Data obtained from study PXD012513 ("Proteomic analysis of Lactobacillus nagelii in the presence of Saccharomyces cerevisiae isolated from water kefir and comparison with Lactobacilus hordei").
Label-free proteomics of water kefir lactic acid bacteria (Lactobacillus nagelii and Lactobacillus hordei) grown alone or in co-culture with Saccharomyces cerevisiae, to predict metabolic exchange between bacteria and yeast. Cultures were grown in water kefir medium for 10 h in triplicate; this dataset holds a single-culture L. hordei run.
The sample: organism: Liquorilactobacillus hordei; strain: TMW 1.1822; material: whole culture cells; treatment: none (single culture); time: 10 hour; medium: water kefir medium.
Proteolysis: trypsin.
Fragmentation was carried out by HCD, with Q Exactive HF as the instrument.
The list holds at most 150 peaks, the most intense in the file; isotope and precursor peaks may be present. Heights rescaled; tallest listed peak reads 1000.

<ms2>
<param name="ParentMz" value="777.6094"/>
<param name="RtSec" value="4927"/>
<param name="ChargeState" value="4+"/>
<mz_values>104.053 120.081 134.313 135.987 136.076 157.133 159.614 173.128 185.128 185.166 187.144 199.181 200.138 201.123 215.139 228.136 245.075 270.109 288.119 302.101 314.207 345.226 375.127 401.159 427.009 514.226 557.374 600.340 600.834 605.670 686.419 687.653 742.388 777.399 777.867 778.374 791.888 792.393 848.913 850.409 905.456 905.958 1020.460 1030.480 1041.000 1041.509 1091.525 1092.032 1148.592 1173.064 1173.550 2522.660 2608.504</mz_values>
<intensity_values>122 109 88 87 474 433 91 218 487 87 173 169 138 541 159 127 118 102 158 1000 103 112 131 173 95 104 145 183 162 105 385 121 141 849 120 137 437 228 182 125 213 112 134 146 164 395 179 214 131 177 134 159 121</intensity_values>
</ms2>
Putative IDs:
* IAEGTMC[Carbamidomethyl]YTGDVLNPAEHKYDLQYYR (prob. 90%)
Molecular formula: C137H203N35O44S2
Calculated monoisotopic mass: 3106.4165 Da
Matched intensity: 40%
Bond coverage: 10 of 25
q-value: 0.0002
Species: Liquorilactobacillus hordei
Fragment annotation: imm(M) at 104.053 | imm(Y) at 136.076 | a2 at 157.133 | b2 at 185.128 | internal EGT-18 at 270.109 | internal EGT at 288.119 | y5 at 742.388 | y12(2+) at 791.888 | y12(2+)+i at 792.393 | y13(2+) at 848.913 | y14(2+) at 905.456 | y14(2+)+i at 905.958 | y7 at 1020.460 | y17(2+) at 1041.000 | y17(2+)+i at 1041.509 | y18(2+) at 1091.525 | y18(2+)+i at 1092.032 | y8 at 1148.592 | y19(2+) at 1173.064